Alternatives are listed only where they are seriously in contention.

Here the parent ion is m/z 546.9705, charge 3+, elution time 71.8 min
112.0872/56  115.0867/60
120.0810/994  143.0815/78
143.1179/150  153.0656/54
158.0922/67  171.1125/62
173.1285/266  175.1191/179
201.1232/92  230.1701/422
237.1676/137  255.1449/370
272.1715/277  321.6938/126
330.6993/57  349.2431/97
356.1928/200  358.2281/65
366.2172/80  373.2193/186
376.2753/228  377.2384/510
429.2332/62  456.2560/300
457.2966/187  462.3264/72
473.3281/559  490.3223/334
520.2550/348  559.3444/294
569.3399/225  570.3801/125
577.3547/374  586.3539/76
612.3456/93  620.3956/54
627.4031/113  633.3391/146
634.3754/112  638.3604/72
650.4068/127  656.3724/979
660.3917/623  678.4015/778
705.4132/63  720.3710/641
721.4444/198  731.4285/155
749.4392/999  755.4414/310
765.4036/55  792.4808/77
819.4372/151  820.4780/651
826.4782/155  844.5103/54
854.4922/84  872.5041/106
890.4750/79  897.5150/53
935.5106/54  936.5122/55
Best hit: [TMT6plex]-FLSTAAVSLM[Oxidation]TPR
Certainty: near certain, 99%
PTMs: a TMT 6/10/11-plex tag on the N-terminus and oxidation on M10
Molecular formula: C70[13C]4H124N17[15N]O21S
Calculated mass: 1637.9014 Da
Mass error: -7.1 ppm
Explained intensity: 82%
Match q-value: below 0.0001
Protein match: E3 ubiquitin-protein ligase RNF123 (RNF123, F6TXP6)
Residues: 708-720
Organism: Equus caballus
Measured neutral mass: 1637.890 Da
Residues the ladder does not order: none
Fragment assignments:
m/z 749.4392: b5+
m/z 120.0810: F immonium
m/z 656.3724: y6-CH4SO+
m/z 678.4015: b4+
m/z 820.4780: b6+
m/z 720.3710: y6+
m/z 660.3917: b4-H2O+
m/z 377.2384: b1+
m/z 230.1701: intact tag
m/z 577.3547: b3+
m/z 255.1449: y2-NH3+
m/z 520.2550: y4+
m/z 490.3223: b2+
m/z 755.4414: y7-CH4SO+
m/z 456.2560: y4-CH4SO+
m/z 559.3444: b3-H2O+
m/z 272.1715: y2+
m/z 173.1285: internal LS-CO
m/z 569.3399: y5-CH4SO+
m/z 356.1928: y3-NH3+
m/z 721.4444: a5+
m/z 373.2193: y3+
m/z 175.1191: y1+
m/z 731.4285: b5-H2O+
m/z 826.4782: y8-CH4SO+
m/z 819.4372: y7+
m/z 143.1179: internal AV-CO
m/z 633.3391: y5+
m/z 650.4068: a4+
m/z 349.2431: a1+
m/z 201.1232: internal LS
m/z 890.4750: y8+
m/z 143.0815: internal AA
m/z 792.4808: a6+
m/z 462.3264: a2+
m/z 158.0922: y1-NH3+
m/z 171.1125: internal AV
m/z 115.0867: internal AA-CO
m/z 112.0872: R-NH3 immonium
m/z 897.5150: y9-CH4SO+

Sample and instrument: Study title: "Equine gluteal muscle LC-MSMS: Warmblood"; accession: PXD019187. Source organism: Equus caballus. Recorded for this sample: strain: Warmblood; material: gluteus medius muscle; mixed groups: myofibrillar myopathy and control horses in one TMT10 set; extract: RIPA buffer protein extract, tryptic peptides. enzyme=trypsin. The experiment used Q Exactive HF as its mass spectrometer.